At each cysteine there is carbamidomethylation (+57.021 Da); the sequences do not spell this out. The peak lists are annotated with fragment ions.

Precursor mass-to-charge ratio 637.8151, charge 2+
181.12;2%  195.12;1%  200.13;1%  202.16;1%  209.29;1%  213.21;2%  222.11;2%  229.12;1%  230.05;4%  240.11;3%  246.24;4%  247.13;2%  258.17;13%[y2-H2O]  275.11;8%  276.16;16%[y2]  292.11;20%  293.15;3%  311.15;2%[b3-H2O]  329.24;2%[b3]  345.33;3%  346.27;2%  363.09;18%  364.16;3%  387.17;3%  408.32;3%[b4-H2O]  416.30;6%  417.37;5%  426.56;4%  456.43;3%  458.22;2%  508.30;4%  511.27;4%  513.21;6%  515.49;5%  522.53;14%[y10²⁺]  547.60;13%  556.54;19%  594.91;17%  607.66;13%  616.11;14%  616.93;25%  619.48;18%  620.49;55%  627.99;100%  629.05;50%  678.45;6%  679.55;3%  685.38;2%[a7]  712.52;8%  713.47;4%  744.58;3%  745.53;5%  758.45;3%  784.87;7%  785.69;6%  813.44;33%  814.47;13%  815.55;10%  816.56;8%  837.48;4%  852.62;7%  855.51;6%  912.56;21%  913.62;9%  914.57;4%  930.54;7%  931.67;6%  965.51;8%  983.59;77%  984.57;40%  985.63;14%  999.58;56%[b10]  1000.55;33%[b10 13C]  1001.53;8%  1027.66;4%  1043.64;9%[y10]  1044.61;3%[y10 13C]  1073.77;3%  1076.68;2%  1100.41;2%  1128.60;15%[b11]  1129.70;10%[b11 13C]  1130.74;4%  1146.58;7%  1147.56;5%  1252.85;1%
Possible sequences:
1. (carb)-TSPPATDTGKEK - more likely than not, 70%

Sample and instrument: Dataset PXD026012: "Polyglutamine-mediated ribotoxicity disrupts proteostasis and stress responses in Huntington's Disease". Species listed for the study: Homo sapiens and Mus musculus. Experimental condition: method: CID, ion trap MS/MS peak list (MaxQuant). The proteins had been digested by trypsin. Fragments were measured at unit resolution, so match them within 0.5 m/z.